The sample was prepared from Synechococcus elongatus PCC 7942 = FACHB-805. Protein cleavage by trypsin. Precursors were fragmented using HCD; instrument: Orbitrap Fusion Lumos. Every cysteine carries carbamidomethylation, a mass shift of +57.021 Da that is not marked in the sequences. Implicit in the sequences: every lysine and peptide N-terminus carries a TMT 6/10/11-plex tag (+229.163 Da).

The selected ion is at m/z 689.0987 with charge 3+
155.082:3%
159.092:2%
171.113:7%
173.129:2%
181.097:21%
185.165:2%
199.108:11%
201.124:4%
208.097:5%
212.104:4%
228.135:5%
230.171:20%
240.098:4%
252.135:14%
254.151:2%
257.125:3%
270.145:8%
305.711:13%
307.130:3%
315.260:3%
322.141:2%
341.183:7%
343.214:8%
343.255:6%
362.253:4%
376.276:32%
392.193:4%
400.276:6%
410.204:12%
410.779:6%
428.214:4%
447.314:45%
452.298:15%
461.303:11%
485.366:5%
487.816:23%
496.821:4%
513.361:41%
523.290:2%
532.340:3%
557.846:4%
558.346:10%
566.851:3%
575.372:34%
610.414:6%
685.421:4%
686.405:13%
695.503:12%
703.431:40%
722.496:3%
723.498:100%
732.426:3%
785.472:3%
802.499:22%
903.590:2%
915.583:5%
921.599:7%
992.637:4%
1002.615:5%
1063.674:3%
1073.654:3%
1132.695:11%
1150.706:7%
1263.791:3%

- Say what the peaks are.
  171.113  int(GL)
173.129  int(SL-28)
181.097  int(PT-18)
199.108  int(PT)
201.124  int(SL)
228.135  int(VQ)
230.171  cleaved tag
252.135  int(PTA-18)
257.125  int(QQ)
270.145  int(PTA)
315.260  a1
341.183  int(PTAA)
343.255  b1
376.276  y1
400.276  b2
428.214  int(PTAAS)
447.314  y2
485.366  a3
513.361  b3
558.346  y3-17
575.372  y3
610.414  b4
685.421  y4-18
686.405  y4-17
695.503  a5
703.431  y4
723.498  b5
785.472  y5-17
802.499  y5
903.590  b7-18
915.583  y6
921.599  b7
992.637  b8
1002.615  y7
1063.674  b9
1073.654  y8
1132.695  b10-18
1150.706  b10
1263.791  b11

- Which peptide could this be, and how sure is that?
  #1 LGLPLPTAASLVQQAK - 99%

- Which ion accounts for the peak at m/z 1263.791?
  That's b11 at m/z 1263.791, in other words the first 11 residues (LGLPLPTAASL), charge 1+.

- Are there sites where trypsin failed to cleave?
  Missed cleavages: none.

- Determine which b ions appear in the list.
  b1, b2, b3, b4, b5, b7, b8, b9, b10 and b11.

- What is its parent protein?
  PD-(D/E)XK endonuclease-like domain-containing protein (Synpcc7942_1156, Q31P33), residues 479 to 494; the same sequence is also encoded elsewhere (other genes: 1).